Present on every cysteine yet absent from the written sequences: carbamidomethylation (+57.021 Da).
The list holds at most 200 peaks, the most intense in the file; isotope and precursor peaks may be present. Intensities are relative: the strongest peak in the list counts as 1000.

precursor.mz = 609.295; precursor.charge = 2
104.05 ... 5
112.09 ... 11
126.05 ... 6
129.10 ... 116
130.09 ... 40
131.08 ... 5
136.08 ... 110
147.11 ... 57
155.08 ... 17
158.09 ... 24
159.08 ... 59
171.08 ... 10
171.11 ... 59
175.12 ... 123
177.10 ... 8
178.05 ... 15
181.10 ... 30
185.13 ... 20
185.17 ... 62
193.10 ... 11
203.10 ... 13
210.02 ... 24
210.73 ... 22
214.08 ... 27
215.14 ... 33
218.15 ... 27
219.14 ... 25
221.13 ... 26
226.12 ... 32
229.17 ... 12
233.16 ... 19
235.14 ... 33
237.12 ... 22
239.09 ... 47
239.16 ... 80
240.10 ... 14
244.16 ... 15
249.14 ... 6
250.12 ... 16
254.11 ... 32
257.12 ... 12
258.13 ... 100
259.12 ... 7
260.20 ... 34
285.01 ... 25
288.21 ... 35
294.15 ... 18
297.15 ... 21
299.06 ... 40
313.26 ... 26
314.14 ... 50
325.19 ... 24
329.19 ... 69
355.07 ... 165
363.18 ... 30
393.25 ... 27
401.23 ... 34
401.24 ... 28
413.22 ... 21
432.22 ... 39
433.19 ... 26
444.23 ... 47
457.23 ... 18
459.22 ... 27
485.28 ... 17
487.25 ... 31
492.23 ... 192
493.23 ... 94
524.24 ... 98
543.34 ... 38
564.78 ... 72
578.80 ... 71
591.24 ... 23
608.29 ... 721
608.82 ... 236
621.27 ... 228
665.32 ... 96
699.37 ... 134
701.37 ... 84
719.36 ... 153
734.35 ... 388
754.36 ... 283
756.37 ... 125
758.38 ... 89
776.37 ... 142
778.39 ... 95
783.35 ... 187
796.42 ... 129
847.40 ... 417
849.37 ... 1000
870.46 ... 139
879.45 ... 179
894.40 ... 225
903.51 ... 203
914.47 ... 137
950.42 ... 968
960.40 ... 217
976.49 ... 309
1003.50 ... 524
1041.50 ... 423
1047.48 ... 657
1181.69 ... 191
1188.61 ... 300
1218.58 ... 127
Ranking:
#1 VAPTDIEEGMR: firm
Calculated mass: 1216.5758 Da
Intensity explained: 33%
Taxon: Chlamydomonas reinhardtii
Fragment assignments:
immonium M	104.05
immonium R-NH3	112.09
y1-NH3	158.09
b2	171.11
y1	175.12
internal-PTD	314.14
y3	363.18
y4	492.23
y4 13C	493.23
y9++	524.24
y5	621.27
y6	734.35
y7	849.37
y8	950.42
y9	1047.48

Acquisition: In terms of species, the sample is from Chlamydomonas reinhardtii. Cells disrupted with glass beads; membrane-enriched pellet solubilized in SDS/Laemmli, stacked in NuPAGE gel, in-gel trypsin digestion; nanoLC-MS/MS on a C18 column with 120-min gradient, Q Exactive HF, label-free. Recorded for this sample: material: cells, membrane-enriched pellet; treatment: UV-B; time: 16 h; medium: High Salt Medium. Enzyme used for proteolysis: trypsin. Instrument for these spectra: Q Exactive HF.